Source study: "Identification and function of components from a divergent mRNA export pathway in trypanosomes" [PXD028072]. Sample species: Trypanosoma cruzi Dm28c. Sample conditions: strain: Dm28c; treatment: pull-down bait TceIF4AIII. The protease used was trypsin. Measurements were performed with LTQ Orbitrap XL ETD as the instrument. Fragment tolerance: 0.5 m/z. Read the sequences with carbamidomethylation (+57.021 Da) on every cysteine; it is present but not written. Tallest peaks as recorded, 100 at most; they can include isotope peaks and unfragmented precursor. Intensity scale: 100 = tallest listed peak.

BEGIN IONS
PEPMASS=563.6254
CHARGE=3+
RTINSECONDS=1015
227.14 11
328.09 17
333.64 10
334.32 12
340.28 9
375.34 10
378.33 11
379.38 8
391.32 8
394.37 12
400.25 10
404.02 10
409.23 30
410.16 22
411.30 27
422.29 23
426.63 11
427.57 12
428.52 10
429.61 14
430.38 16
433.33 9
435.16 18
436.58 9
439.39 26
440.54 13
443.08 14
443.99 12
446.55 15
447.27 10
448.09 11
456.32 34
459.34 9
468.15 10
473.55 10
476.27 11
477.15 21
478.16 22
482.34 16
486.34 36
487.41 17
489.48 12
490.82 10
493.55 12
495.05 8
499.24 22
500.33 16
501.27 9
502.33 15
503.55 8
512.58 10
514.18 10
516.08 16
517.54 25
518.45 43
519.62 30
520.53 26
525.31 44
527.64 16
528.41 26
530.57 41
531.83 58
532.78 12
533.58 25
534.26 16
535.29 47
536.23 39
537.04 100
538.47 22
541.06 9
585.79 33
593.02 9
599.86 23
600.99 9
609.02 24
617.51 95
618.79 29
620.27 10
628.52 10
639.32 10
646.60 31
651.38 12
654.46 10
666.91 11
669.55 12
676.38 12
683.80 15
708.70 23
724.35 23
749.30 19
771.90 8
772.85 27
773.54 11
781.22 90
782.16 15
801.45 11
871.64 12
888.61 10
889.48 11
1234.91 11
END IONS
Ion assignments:
517.54  y4
646.60  y5
888.61  y7
518.45  y8^2+
617.51  y10^2+
666.91  y11^2+
724.35  y12^2+
781.22  y13^2+
456.32  b4
654.46  b6
328.09  b6^2+
801.45  b7
651.38  b11^2+
Proposed peptides:
#1 KNNVPTM(ox)NQEELKK [0.99]
Modifications: oxidation on M7
Chemical formula: C70H121N21O25S
Calculated mass: 1687.8563 Da
Matched intensity: 21%
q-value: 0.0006